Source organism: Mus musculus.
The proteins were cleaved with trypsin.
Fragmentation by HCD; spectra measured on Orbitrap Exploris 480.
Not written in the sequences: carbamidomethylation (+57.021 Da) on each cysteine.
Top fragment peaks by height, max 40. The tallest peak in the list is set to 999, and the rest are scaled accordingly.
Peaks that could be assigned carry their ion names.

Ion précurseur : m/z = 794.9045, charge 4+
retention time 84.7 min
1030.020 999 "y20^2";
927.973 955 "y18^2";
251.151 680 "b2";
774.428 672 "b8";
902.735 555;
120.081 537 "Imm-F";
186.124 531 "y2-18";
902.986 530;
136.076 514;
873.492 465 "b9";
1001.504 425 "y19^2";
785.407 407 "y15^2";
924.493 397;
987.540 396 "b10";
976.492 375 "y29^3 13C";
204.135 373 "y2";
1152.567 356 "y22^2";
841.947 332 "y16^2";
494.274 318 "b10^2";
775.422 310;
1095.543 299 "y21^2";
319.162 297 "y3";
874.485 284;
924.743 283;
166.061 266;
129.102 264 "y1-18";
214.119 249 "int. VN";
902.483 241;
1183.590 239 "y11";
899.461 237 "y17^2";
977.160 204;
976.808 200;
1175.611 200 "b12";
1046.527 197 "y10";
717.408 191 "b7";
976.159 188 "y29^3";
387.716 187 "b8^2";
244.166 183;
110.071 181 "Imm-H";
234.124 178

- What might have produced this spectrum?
  1. IHPLAGQGVNMGFGDISSLVHHLSTAAFN(deam)GK	very high, 98%

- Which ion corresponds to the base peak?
  m/z 1030.020 is labelled y20^2, which refers to the last 20 residues (GFGDISSLVHHLSTAAFNGK), charge 2+.